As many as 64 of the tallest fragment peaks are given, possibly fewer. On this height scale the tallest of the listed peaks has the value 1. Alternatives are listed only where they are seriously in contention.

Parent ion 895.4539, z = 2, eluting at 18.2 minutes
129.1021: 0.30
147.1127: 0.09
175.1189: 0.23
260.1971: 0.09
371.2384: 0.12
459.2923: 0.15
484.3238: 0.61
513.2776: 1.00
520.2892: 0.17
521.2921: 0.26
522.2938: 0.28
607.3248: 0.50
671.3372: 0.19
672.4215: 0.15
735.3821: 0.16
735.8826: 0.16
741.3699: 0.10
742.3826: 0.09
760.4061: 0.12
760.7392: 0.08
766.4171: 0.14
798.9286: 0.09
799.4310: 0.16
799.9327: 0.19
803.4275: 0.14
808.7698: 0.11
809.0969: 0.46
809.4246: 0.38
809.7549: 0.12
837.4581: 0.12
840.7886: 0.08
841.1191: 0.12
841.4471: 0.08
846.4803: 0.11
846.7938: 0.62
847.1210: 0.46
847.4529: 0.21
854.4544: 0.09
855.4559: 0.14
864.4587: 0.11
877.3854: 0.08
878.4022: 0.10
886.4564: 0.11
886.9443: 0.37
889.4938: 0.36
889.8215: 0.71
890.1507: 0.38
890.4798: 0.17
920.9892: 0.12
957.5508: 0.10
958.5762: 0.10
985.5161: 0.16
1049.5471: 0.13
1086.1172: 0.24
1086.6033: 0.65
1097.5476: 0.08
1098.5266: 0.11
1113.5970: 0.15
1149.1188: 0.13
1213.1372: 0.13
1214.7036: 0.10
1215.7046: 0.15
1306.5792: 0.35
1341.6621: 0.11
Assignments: 484.32 = y4, 607.32 = y10^2+, 886.94 = p-NH3^2+, 1306.58 = b11, 175.12 = y1, 371.24 = y3
Potential peptides: {"IYANDAHSYRDLPVR": "high, 90%"}
PTMs: none
Chemical formula: C79H120N24O24
Calculated monoisotopic mass: 1788.8907 Da
Precursor mass error: +1.4 ppm
Share of listed intensity explained: 16%
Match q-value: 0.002
Protein match: Threonine--tRNA ligase (thrS, B2UMJ4)
Position in protein: 326-340
Species: Akkermansia muciniphila
Order not fixed by the main ion series: I1-D5, A6-D11, P13-V14

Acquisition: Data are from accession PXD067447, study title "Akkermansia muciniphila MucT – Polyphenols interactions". Species: Akkermansia muciniphila ATCC BAA-835. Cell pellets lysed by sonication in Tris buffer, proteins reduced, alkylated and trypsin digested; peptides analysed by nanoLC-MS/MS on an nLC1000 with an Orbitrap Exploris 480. Sample details: strain: MucT (ATCC BAA-835); material: cells; medium: basal medium; treatment: vehicle control; time: 21 h. Digestion protease: trypsin. MS instrument: Orbitrap Exploris 480 | fragmentation: HCD.